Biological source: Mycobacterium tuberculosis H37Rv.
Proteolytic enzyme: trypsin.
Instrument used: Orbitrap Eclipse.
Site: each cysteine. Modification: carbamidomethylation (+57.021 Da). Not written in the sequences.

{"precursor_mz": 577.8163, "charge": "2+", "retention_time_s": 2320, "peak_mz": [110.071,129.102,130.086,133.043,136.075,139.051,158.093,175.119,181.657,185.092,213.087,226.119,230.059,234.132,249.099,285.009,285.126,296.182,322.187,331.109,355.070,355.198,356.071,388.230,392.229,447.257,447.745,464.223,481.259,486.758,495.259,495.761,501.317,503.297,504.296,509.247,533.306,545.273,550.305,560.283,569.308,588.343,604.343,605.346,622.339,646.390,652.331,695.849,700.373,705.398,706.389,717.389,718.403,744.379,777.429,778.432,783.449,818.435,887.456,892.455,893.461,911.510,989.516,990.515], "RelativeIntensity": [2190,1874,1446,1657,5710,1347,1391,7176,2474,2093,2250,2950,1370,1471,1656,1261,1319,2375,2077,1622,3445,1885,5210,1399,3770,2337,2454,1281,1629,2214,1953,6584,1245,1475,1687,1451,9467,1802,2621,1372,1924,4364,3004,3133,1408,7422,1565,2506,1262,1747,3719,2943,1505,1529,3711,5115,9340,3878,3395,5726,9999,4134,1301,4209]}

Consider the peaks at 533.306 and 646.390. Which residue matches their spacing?
Observed 113.084, residue mass 113.084, matched to leucine or isoleucine (L/I).

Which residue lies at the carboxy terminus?
Arginine, R.

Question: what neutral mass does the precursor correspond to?
Taking the proton mass 1.00728 off the m/z and then multiplying by 2 gives 1153.618 Da.

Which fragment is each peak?
175.119	y1
533.306	y5
646.390	y6
783.449	y7
392.229	y7^2+
911.510	y8
509.247	b5
622.339	b6
158.093	y1-17
447.257	y8-18^2+
447.745	y8-17^2+
226.119	b3-18
569.308	precursor-17^2+
110.071	imm(H)

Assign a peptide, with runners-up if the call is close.
GSVQHLGSTIR (0.99)

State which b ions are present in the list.
b5 and b6.

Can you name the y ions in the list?
y1, y5, y6, y7 and y8.

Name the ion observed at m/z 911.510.
Peak at m/z 911.510, assigned y8: the last 8 residues (QHLGSTIR), charge 1+.

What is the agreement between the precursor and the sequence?
The mass error is -2.0 ppm, as the calculated m/z is 577.8175.